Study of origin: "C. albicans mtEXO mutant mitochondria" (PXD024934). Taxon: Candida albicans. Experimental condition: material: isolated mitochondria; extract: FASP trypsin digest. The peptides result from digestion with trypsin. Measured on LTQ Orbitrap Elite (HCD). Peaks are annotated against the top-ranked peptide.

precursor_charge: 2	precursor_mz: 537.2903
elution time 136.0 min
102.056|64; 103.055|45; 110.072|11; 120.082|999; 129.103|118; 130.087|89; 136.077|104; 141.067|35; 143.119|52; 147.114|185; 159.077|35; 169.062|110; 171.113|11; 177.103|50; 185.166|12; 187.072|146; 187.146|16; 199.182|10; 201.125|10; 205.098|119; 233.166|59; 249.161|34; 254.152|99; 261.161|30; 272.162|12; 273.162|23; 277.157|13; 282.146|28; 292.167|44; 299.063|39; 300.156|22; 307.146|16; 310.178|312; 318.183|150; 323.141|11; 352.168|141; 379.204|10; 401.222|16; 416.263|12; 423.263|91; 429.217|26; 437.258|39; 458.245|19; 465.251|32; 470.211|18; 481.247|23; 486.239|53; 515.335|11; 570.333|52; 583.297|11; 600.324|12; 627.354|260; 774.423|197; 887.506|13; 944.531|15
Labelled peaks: a1 (102.056), immonium F (120.082), y1-H2O (129.103), y1-NH3 (130.087), immonium Y (136.077), GI-CO internal (143.119), y1 (147.114), a2 (159.077), b2-H2O (169.062), GI internal (171.113), FG-CO internal (177.103), b2 (187.072), FG internal (205.098), IF-CO internal (233.166), IF internal (261.161), a3 (272.162), y4-NH3²⁺ (277.157), b3-H2O (282.146), y2-H2O (292.167), b3 (300.156), y2 (310.178), GIF internal (318.183), FGF internal (352.168), y6-NH3²⁺ (379.204), y3 (423.263), b4-H2O (429.217), IFGF internal (465.251), GFLY internal (481.247), b5-H2O (486.239), y4 (570.333), y5 (627.354), y6 (774.423), y7 (887.506), y8 (944.531)
Leading candidate: EGIFGFLYK, probability 99%
Theoretical neutral mass: 1072.5593 Da | Mass error: +6.2 ppm | Source protein: Cu-binding protein (SCO1, A0A1D8PTX2) | Observed mass: 1072.566 Da